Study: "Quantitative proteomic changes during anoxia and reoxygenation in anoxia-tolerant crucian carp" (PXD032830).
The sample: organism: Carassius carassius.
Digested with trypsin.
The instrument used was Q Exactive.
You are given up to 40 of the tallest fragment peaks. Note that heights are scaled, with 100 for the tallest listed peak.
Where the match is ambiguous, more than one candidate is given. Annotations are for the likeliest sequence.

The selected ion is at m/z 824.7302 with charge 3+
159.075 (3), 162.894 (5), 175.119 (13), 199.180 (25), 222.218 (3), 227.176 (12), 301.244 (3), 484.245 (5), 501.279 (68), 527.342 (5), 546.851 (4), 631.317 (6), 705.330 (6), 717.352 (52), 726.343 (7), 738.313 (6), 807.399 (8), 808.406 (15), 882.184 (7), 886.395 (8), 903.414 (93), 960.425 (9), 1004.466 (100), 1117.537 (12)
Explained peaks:
175.119: y1
501.279: y4
717.352: y6
903.414: y8
1004.466: y9
1117.537: y10
227.176: b2
484.245: y4-NH3
886.395: y8-NH3
726.343: b14-NH3++
199.180: a2
159.075: int. TG
Rank 1: IISGHGC(cam)KVDNSSLTGESEPQTR, probable, 90%
Theoretical neutral mass: 2471.1711 Da; Error: -0.9 ppm; Share of listed intensity explained: 84%; Cleavages seen: 7 of 22; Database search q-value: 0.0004; Order taken from the database: S3-S13, G16-E17, S18-E19, P20-T22